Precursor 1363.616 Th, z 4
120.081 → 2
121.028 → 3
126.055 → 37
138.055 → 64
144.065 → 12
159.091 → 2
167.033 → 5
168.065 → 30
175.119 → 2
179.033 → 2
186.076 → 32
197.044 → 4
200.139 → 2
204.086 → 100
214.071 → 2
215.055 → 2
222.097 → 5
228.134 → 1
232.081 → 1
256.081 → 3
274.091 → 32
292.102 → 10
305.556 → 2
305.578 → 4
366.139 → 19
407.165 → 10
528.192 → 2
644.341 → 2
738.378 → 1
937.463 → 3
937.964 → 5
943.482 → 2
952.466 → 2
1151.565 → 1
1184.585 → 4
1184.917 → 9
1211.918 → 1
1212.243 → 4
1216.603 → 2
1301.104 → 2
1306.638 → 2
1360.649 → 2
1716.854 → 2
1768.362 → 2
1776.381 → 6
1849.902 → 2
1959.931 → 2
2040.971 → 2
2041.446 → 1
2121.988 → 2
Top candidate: unknown

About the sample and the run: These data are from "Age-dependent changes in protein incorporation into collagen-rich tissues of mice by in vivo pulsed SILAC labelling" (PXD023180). organism=Mus musculus. Bone/cartilage: DTT/IAA, 4 M GuHCl, trypsin; plasma and cryomilled skin: urea/SDS extraction, methanol/chloroform precipitation, trypsin; C18 SPE. Nano-LC (50 cm EASY-Spray, 60 min gradient) on Orbitrap Fusion Lumos or Q Exactive HF. Conditions of this sample: treatment: pulsed SILAC heavy lysine diet. Cleaved with trypsin. Ions fragmented via HCD.